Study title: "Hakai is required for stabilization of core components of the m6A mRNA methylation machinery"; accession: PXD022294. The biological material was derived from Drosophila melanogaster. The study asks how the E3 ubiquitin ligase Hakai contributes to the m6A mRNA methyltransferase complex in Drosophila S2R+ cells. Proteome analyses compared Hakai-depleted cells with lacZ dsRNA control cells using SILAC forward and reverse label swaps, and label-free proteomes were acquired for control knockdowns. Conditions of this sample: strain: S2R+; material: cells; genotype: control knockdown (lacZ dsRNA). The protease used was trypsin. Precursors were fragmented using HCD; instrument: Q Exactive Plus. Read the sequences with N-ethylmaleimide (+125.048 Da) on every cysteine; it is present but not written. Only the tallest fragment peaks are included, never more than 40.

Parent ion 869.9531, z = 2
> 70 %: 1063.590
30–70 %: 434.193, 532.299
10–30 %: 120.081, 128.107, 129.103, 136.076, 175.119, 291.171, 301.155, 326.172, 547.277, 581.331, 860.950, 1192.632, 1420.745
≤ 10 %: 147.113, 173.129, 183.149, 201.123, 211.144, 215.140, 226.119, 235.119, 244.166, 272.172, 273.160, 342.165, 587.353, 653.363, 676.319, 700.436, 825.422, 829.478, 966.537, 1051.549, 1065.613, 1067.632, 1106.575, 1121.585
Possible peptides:
1) [+42.0106]-LYDLEPHELGELIR (confidence 0.85)
Molecular formula: C79H123N19O25 | Theoretical neutral mass: 1737.8938 Da | Precursor error: -1.2 ppm | Bond coverage: 9 of 13 | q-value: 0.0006 | Protein: U5 small nuclear ribonucleoprotein 200 kDa helicase (Brr2, Q9VUV9) | Location: 1153-1166 | Neutral mass: 1737.892 Da
What each peak is: a1 (128.107), immonium Y (136.076), y1 (175.119), internal-PH (235.119), a2 (291.171), b2-H2O (301.155), b3 (434.193), y9++ (532.299), b4 (547.277), y5 (587.353), y11++ (653.363), b5 (676.319), y6 (700.436), y7 (829.478), precursor-H2O++ (860.950), y8 (966.537), y9 (1063.590), y10 (1192.632), y12 (1420.745)